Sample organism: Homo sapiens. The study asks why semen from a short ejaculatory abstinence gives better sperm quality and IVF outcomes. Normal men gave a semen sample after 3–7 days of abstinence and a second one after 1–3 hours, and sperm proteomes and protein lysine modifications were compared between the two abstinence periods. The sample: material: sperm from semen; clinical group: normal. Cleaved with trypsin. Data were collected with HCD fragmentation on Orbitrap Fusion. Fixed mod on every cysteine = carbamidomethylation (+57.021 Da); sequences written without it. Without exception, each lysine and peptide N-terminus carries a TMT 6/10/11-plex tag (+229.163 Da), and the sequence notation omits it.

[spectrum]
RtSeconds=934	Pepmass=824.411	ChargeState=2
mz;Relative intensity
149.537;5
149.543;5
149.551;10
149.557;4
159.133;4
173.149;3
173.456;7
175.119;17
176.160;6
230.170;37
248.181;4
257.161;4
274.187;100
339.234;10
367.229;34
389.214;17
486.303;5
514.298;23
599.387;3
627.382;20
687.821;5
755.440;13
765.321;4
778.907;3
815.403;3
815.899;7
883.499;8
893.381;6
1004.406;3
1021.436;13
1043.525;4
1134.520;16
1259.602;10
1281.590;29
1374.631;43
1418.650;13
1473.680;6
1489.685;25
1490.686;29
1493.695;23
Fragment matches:
y_1	175.12
y_2	274.19
y_3	389.21
y_6	765.32
y_7	893.38
y_8	1021.44
y_9	1134.52
y_10	1281.59
b_1	367.23
b_2	514.30
b_3	627.38
b_4	755.44
b_5	883.50
b_6	1043.53
b_8	1259.60
b_9	1374.63
b_9²⁺	687.82
y_2-NH3	257.16
y_8-NH3	1004.41
a_1	339.23
a_2	486.30
a_3	599.39
parent-H2O²⁺	815.40
parent-NH3²⁺	815.90
whole tag	230.17
Top hit: HFIQQCTDDVR
Confidence in the match: confident
Monoisotopic mass: 1646.8038 Da
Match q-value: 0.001
Protein match: Coactosin-like protein (COTL1, Q14019)
Residues: 47-57
Protein's organism: Homo sapiens
Specificity: one end was not made by the enzyme
Residues the ladder does not order: T7-D8